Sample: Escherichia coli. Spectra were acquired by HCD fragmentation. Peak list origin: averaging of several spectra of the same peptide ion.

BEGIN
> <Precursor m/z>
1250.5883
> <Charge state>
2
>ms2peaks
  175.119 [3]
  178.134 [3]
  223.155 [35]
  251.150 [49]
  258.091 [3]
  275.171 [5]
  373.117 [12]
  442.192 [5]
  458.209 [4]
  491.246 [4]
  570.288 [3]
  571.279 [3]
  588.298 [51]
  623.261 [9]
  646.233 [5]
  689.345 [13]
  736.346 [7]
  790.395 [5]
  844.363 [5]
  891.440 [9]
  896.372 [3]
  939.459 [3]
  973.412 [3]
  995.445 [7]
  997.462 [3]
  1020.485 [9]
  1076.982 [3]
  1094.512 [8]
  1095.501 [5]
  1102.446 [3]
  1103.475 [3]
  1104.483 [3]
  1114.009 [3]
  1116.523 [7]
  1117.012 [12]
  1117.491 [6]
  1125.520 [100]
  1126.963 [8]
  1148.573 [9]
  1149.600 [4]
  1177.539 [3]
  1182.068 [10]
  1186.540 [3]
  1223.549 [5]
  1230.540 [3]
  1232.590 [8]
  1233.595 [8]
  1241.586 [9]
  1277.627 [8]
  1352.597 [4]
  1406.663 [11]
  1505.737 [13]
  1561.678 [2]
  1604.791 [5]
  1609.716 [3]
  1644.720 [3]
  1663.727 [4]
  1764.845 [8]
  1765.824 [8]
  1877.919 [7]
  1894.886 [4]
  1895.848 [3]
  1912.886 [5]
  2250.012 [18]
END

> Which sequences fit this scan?
HLPC(cam)DIC(cam)VVEEKETTTPSEQK, very strong

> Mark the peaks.
275.17 is y2 | 491.25 is y4 | 588.30 is y5 | 689.35 is y6 | 790.40 is y7 | 891.44 is y8 | 1020.49 is y9 | 1148.57 is y10 | 1277.63 is y11 | 1406.66 is y12 | 1505.74 is y13 | 1604.79 is y14 | 1764.85 is y15 | 1877.92 is y16 | 939.46 is y16²⁺ | 1076.98 is y18²⁺ | 2250.01 is y19 | 1125.52 is y19²⁺ | 1182.07 is y20²⁺ | 251.15 is b2 | 623.26 is b5 | 736.35 is b6 | 896.37 is b7 | 995.45 is b8 | 1094.51 is b9 | 1223.55 is b10 | 1352.60 is b11 | 1609.72 is b13 | 1912.89 is b16 | 1177.54 is b20²⁺ | 570.29 is y5-H2O | 571.28 is y5-NH3 | 1116.52 is y19-H2O²⁺ | 1117.01 is y19-NH3²⁺ | 1894.89 is b16-H2O | 1895.85 is b16-NH3 | 1104.48 is b19-H2O²⁺ | 223.16 is a2 | 1241.59 is p-H2O²⁺ | 258.09 is int PC(cam) | 373.12 is int PC(cam)D | 442.19 is int PSEQ | 646.23 is int PC(cam)DIC(cam) | 1095.50 is b9 isotope | 1765.82 is y15 isotope

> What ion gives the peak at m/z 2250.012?
Identity of m/z 2250.012: y19 - the last 19 residues (PCDICVVEEKETTTPSEQK), charge 1+.

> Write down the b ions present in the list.
b2, b5, b6, b7, b8, b9, b10, b11, b13, b16 and b20.